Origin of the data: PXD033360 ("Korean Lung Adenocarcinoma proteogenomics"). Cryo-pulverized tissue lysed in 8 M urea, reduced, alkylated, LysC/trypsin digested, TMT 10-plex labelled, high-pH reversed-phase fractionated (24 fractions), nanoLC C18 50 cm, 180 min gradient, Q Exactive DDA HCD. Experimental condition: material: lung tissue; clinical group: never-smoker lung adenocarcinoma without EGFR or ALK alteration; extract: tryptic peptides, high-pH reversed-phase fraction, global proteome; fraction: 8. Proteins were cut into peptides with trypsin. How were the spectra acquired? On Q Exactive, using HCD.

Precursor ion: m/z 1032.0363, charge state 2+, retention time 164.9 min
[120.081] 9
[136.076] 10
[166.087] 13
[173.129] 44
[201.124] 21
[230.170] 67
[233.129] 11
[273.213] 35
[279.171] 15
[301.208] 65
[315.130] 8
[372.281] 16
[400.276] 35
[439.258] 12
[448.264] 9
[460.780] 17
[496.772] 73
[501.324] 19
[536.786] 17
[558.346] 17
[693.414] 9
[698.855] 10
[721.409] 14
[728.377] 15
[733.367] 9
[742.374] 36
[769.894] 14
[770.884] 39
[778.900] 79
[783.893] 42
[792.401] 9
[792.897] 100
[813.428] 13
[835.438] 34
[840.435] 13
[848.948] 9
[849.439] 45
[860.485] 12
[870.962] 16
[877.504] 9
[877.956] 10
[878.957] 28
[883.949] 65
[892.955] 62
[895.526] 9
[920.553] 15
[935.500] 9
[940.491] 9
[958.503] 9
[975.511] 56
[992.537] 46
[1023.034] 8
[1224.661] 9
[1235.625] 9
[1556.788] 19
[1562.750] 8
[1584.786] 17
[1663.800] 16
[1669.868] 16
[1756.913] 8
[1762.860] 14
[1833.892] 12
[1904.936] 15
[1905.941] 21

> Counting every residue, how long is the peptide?
17 residues long.

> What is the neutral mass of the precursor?
First m/z − 1.00728, then × 2: 2062.058 Da.

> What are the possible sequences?
[TMT6plex]-AVTGYRDPYSGSTISLF (confidence 0.99)

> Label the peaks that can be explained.
792.897: b(13)^2 | 230.170: intact tag | 883.949: b(15)-H2O^2 | 301.208: b(1) | 892.955: b(15)^2 | 975.511: b(7)-NH3 | 992.537: b(7) | 849.439: b(14)^2 | 173.129: VT-CO internal | 783.893: b(13)-H2O^2 | 742.374: b(12)^2 | 400.276: b(2) | 273.213: a(1) | 201.124: VT internal | 501.324: b(3) | 1556.788: a(13) | 1584.786: b(13) | 558.346: b(4) | 536.786: b(8)-NH3^2 | 372.281: a(2) | 1663.800: y(15) | 279.171: y(2) | 1762.860: y(16) | 721.409: b(5) | 840.435: b(14)-H2O^2 | 166.087: y(1) | 860.485: b(6)-NH3 | 136.076: imm(Y) | 698.855: b(11)^2 | 733.367: b(12)-H2O^2 | 940.491: b(16)-H2O^2 | 1235.625: b(9)-NH3 | 877.504: b(6) | 693.414: a(5) | 120.081: imm(F) | 1023.034: prec-H2O^2 | 1562.750: y(14)

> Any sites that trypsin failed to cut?
Missed cleavage count: 1; located after R6.